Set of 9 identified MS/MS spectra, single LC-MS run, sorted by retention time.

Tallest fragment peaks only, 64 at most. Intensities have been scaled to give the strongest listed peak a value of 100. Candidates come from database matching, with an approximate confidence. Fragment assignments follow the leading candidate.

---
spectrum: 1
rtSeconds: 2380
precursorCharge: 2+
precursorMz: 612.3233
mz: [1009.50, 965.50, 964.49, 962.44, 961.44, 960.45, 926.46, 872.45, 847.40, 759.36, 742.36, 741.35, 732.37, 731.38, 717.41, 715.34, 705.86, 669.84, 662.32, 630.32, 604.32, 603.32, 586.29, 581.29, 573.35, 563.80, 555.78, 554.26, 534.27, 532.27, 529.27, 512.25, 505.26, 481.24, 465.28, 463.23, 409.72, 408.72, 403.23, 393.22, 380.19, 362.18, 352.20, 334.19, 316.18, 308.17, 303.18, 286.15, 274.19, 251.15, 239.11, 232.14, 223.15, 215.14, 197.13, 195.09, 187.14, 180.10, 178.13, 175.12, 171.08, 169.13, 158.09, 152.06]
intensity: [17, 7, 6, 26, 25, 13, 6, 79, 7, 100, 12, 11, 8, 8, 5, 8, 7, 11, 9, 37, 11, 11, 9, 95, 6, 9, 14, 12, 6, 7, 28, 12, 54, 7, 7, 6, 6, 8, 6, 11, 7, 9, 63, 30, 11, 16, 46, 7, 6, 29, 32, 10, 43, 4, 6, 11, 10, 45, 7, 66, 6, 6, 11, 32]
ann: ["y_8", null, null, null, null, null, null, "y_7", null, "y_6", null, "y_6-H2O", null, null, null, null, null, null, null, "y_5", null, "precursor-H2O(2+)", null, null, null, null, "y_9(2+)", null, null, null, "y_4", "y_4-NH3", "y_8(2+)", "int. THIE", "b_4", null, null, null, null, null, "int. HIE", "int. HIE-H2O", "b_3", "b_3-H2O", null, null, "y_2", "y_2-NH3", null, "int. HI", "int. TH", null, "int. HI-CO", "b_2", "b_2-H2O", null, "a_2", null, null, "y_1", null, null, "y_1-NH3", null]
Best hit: ITHIETPEQR
Estimated confidence: 99%

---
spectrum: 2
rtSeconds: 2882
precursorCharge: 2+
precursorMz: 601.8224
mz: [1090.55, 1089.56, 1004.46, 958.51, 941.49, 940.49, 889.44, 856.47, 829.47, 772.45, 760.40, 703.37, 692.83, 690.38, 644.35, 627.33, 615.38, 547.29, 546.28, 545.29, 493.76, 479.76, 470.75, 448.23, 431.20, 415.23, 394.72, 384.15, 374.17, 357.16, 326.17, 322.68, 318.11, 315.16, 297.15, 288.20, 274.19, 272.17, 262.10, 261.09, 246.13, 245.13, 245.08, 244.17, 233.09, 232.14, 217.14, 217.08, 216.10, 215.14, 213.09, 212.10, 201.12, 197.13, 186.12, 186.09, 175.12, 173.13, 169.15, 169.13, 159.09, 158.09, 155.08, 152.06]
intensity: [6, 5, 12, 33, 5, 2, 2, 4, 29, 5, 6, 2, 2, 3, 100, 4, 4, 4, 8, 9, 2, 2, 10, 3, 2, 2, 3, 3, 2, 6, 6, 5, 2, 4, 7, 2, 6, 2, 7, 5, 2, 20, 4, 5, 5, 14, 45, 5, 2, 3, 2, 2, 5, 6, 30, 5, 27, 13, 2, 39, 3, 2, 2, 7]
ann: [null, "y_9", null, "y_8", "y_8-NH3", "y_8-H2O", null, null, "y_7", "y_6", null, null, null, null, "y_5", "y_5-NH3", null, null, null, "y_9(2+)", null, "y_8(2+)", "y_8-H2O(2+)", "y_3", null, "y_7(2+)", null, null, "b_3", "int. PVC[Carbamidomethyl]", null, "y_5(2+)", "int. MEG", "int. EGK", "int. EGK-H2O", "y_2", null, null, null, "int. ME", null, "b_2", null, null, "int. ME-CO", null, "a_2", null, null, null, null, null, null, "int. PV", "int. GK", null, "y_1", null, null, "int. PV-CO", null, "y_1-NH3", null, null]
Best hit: IMEGKPVC[Carbamidomethyl]IR
Estimated confidence: 99%

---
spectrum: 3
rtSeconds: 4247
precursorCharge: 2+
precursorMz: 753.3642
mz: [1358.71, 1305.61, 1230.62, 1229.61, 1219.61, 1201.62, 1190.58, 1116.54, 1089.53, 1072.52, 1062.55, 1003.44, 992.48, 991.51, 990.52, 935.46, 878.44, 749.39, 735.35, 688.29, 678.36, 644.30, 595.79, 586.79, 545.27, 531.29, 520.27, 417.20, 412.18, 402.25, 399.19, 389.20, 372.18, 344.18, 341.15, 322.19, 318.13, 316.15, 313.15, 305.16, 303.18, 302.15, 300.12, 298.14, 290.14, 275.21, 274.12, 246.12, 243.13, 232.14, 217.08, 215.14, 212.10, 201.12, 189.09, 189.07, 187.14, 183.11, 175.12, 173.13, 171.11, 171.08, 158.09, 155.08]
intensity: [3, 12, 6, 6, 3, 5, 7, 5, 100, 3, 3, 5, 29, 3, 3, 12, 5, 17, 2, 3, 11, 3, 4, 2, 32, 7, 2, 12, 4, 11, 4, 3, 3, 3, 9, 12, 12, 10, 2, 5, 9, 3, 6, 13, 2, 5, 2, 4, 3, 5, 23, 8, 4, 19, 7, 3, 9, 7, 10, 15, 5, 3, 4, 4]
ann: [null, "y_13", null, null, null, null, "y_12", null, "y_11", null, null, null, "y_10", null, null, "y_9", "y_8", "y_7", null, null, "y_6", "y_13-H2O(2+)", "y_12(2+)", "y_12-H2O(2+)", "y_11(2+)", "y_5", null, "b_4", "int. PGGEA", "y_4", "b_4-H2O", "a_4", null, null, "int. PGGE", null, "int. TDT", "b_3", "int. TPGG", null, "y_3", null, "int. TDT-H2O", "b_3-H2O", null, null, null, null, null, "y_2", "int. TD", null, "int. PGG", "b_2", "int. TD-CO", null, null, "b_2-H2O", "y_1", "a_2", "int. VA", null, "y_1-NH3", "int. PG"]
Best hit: VTDTPGGEAFEVAGR
Estimated confidence: 99%
Apparently also in the isolation window: TLEVAEQTLAQSSK, 2+, precursor 752.90. Ions: 215.14 is b_2, 344.18 is b_3, 520.27 is y_5, 991.51 is y_9, 1062.55 is y_10

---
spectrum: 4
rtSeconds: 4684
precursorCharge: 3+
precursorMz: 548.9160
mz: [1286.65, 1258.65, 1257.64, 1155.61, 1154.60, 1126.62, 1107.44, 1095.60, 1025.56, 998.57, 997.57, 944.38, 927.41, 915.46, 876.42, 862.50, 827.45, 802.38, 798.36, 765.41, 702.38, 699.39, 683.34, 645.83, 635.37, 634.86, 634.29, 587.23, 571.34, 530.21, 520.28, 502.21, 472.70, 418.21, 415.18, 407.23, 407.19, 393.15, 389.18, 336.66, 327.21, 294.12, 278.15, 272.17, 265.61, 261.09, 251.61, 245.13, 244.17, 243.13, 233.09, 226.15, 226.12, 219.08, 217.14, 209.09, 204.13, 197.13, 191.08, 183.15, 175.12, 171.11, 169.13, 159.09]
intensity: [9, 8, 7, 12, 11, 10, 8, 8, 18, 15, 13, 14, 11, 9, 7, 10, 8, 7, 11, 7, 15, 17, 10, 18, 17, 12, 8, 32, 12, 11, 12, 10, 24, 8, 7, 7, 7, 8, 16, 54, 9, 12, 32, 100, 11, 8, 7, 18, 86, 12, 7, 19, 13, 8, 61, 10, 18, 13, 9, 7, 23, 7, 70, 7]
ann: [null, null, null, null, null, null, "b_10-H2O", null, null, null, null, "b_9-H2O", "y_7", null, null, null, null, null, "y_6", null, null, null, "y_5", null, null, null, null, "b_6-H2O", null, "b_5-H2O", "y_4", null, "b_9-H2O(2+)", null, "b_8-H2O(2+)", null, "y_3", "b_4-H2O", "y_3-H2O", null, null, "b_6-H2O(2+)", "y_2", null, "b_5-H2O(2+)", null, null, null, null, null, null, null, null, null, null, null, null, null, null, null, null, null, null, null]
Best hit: EGSHHGIEDYLEMK
Estimated confidence: 90%

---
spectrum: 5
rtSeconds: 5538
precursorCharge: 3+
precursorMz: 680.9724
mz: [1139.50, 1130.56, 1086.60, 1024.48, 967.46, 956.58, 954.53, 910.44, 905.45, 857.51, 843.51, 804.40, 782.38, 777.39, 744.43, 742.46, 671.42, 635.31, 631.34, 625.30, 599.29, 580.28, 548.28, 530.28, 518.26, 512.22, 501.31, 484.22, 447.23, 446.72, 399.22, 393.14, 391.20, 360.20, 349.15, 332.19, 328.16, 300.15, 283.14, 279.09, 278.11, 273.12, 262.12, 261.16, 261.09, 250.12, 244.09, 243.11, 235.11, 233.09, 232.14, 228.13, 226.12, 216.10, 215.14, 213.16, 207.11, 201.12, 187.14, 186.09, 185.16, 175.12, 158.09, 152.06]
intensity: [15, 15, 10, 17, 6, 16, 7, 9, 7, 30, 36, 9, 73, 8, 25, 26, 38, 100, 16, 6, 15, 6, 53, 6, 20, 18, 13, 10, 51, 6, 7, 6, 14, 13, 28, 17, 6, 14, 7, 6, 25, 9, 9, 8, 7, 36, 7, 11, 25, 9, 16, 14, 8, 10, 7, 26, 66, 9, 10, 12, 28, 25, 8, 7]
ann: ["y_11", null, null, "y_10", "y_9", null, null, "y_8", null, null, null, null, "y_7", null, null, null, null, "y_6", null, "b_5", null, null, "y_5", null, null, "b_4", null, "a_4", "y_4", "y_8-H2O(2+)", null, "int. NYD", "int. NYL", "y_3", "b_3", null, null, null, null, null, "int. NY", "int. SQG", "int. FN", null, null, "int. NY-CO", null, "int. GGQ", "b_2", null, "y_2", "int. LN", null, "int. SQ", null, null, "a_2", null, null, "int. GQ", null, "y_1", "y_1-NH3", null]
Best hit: SFNYLNYDGGQFSTSQGR
Estimated confidence: 99%
Apparently also in the isolation window: MGSGAVLLIADAGGK, 2+, precursor 680.37. Ions: 261.16 is y_3, 332.19 is y_4, 518.26 is y_6, 631.34 is y_7, 744.43 is y_8, 857.51 is y_9, 956.58 is y_10

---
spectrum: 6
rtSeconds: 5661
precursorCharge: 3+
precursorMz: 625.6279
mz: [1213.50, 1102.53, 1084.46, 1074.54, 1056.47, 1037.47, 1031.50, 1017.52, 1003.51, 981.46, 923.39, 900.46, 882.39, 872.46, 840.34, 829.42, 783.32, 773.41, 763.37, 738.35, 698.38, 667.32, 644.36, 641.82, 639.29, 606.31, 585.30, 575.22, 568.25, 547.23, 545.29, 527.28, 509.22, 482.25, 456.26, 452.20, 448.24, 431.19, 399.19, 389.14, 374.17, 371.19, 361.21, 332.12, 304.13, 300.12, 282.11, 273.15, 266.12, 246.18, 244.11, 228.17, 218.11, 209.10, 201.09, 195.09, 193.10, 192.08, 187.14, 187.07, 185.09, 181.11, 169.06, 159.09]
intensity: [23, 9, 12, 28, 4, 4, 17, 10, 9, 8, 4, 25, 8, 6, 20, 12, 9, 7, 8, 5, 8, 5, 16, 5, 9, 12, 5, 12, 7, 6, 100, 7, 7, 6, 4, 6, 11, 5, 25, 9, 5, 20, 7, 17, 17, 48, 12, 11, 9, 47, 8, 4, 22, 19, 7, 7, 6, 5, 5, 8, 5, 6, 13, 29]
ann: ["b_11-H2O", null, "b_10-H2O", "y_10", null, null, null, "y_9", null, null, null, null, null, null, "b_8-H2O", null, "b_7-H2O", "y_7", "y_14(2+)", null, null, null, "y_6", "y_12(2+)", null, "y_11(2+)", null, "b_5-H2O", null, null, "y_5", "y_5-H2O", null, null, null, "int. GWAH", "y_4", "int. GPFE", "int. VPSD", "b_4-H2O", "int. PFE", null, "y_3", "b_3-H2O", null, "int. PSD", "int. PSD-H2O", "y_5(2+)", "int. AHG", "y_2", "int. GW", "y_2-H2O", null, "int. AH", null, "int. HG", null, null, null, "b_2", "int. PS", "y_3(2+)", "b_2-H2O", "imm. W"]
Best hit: EGYGWAHGPFEVPSDVK
Estimated confidence: 99%

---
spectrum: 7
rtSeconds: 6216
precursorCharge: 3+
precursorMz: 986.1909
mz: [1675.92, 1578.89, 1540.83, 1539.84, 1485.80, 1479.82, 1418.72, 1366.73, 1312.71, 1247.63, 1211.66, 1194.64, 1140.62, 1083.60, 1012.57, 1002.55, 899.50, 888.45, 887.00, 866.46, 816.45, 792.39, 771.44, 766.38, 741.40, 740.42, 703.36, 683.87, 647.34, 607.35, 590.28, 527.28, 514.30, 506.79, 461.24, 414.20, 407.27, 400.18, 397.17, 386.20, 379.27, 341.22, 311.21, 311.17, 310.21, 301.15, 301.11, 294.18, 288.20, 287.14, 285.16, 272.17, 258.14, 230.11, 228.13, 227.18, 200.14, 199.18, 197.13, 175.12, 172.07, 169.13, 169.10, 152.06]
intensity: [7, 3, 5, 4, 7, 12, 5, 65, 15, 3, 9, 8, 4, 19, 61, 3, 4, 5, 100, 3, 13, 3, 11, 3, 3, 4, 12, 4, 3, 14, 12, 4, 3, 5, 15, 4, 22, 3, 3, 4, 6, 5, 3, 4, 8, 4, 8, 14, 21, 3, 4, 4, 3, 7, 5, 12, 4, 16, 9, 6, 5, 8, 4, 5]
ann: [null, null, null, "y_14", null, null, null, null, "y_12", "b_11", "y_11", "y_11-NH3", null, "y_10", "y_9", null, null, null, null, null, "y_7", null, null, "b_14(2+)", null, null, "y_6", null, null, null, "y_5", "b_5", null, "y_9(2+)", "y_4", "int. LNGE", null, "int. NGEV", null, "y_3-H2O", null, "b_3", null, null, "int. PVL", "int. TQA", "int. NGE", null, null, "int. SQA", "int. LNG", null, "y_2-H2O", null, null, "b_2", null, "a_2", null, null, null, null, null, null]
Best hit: LLNGEVDYKSQAVNLTQAPVLLEGQEK
Estimated confidence: 99%

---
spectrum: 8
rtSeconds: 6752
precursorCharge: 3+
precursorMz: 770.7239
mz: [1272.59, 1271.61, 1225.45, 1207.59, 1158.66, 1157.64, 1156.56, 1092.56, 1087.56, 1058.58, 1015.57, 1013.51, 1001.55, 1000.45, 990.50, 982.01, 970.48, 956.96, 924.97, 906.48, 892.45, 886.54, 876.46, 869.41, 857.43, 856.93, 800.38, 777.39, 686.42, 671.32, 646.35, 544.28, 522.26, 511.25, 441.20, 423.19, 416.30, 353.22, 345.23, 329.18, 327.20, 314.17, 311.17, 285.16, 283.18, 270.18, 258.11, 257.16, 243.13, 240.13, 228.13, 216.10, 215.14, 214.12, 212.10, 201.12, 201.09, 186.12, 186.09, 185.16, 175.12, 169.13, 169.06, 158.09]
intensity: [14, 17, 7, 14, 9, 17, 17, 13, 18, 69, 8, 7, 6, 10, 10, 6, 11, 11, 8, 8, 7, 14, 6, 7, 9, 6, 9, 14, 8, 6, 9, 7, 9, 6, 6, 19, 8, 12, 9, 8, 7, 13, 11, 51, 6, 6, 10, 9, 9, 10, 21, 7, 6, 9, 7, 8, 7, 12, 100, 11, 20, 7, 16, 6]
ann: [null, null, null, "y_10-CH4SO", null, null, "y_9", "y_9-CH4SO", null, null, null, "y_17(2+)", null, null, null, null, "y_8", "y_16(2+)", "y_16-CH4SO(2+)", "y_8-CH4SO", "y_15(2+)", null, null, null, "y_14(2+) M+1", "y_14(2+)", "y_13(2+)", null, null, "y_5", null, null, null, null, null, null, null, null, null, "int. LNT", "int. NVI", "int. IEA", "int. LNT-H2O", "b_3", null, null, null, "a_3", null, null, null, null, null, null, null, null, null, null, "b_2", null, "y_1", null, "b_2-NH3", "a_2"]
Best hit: ANVIEALNTIDWGNKYM[Oxidation]SVR
Estimated confidence: 99%
Apparently also in the isolation window: GVINVGDSIEIVGIR, 2+, precursor 770.94. Ions: 270.18 is b_3, 345.23 is y_3, 686.42 is y_6, 886.54 is y_8, 1058.58 is y_10

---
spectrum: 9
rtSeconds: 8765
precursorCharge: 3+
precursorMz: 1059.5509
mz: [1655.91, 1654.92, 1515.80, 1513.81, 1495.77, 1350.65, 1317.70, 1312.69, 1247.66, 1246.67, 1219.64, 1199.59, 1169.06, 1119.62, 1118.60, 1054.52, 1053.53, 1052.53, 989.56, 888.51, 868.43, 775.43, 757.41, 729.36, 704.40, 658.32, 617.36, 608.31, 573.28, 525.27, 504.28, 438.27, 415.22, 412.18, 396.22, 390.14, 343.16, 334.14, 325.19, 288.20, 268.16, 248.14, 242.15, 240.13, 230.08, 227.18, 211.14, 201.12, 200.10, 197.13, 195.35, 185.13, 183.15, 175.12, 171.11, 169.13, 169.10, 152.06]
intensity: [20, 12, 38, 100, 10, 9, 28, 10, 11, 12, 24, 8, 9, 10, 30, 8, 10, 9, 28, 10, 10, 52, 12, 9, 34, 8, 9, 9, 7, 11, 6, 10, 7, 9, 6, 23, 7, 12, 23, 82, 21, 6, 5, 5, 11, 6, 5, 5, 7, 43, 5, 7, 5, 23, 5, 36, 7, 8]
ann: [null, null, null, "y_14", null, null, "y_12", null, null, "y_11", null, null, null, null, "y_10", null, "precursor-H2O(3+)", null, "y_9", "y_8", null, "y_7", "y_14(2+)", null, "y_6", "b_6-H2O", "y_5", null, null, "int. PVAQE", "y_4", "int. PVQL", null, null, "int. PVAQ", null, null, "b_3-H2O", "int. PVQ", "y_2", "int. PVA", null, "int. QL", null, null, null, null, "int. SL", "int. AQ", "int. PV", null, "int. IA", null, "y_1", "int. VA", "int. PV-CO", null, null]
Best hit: STYPVQLTEAGQQFLPVAQETIASLTDIR
Estimated confidence: 90%

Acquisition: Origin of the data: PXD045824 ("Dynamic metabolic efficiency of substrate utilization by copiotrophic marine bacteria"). Organisms in this study: Alteromonas macleodii and Ruegeria pomeroyi DSS-3. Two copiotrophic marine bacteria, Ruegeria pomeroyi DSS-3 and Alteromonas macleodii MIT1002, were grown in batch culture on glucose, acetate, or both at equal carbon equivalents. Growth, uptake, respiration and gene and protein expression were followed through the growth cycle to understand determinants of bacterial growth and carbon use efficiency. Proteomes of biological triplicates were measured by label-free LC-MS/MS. Experimental condition: strain: DSS-3; material: cells; medium: glucose + acetate. The digestion used trypsin. Instrument used: Orbitrap Fusion.